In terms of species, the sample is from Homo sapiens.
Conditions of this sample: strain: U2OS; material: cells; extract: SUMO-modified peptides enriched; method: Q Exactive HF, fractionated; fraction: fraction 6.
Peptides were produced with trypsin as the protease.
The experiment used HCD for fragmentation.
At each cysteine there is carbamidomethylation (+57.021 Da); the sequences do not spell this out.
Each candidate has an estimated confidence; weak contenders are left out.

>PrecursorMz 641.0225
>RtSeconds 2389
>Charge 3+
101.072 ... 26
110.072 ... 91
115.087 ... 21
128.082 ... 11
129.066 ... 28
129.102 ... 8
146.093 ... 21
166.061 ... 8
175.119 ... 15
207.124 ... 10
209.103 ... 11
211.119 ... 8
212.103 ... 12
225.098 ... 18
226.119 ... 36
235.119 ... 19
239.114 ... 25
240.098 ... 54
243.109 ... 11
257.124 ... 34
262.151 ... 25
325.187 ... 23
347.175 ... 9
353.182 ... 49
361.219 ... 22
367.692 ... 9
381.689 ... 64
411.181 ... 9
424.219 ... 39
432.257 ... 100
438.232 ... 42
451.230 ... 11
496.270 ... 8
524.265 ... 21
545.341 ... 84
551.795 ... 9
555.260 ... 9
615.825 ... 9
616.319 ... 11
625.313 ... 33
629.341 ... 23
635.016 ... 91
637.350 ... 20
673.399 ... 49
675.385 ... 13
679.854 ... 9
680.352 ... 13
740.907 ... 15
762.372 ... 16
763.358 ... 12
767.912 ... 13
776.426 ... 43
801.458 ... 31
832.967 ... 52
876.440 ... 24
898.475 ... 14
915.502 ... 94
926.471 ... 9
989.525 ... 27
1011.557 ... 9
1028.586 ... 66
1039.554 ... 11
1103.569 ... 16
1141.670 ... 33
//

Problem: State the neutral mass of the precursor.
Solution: The calculation (m/z − 1.00728) × 3 returns 1920.046 Da.

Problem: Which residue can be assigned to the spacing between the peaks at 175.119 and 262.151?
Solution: Spacing 87.032 -> serine (S), residue mass 87.032.

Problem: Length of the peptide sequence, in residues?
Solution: 17 residues in total.

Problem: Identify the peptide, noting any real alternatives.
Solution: QQIAMAHLINQQIAVSR (confident)

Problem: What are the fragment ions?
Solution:
- 101.072: a1
- 110.072: immonium H
- 175.119: y1
- 209.103: int AH
- 239.114: b2-H2O
- 240.098: b2-NH3
- 243.109: int NQ
- 257.124: b2
- 262.151: y2
- 353.182: b3-NH3
- 361.219: y3
- 381.689: b7-H2O++
- 411.181: int AMAH
- 424.219: b4-NH3
- 432.257: y4
- 438.232: b8-H2O++
- 545.341: y5
- 551.795: b10-H2O++
- 555.260: b5-NH3
- 615.825: b11-H2O++
- 616.319: b11-NH3++
- 625.313: b6-H2O
- 635.016: precursor-H2O+++
- 673.399: y6
- 675.385: y12++
- 679.854: b12-H2O++
- 680.352: b12-NH3++
- 740.907: y13++
- 762.372: b7-H2O
- 763.358: b7-NH3
- 767.912: y14-NH3++
- 776.426: y14++
- 801.458: y7
- 832.967: y15++
- 876.440: b8-NH3
- 898.475: y8-NH3
- 915.502: y8
- 989.525: b9-NH3
- 1011.557: y9-NH3
- 1028.586: y9
- 1103.569: b10-NH3
- 1141.670: y10